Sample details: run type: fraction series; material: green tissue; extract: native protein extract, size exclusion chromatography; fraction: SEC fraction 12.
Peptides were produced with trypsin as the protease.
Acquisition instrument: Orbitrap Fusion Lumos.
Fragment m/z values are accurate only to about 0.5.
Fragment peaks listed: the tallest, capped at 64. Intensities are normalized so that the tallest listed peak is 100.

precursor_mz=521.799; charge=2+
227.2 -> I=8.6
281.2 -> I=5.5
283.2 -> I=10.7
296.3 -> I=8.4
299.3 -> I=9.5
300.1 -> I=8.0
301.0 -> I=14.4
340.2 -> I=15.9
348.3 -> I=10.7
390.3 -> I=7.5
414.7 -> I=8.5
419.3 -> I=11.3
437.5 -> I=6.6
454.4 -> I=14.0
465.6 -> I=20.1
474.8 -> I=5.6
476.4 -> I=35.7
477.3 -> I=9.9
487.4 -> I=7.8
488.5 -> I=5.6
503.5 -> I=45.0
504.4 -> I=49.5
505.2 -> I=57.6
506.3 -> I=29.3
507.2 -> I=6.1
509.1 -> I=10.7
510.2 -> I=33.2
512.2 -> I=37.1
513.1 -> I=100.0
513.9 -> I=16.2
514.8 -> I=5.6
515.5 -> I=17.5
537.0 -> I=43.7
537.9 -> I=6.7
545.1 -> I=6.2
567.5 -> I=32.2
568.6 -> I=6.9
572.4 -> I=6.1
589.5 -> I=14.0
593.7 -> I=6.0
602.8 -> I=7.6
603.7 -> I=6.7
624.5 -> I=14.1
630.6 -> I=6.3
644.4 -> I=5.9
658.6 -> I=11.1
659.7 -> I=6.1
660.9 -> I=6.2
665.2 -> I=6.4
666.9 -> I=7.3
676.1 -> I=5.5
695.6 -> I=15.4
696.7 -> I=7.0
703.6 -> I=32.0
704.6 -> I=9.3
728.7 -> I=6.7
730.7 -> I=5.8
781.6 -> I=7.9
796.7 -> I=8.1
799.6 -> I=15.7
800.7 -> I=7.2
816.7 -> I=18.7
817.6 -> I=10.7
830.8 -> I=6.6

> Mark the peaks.
348.3  y3+ +SNK
419.3  y4+ +A
476.4  y5+ +G
589.5  y6+ +I
703.6  y7+ +N
816.7  y8+ +L
465.6  y9++ +L
227.2  b2+ +[Acetyl]-AL
340.2  b3+ +L
454.4  b4+ +N
567.5  b5+ +I
624.5  b6+ +G
695.6  b7+ +A
572.4  y6-NH3+
437.5  b4-NH3+
513.1  parent-H2O++
477.3  y5+ isotope
568.6  b5+ isotope
696.7  b7+ isotope
704.6  y7+ isotope
817.6  y8+ isotope

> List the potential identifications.
[Acetyl]-ALLNIGASNK
Conf.: very strong, 99%

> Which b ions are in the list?
b2, b3, b4, b5, b6 and b7.

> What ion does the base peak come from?
The peak at m/z 513.1 comes from parent-H2O++, that is, the whole peptide after loss of water.

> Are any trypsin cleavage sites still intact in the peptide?
Missed sites: 0.

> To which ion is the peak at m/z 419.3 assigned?
m/z 419.3 = y4+; the last 4 residues (ASNK), charge 1+.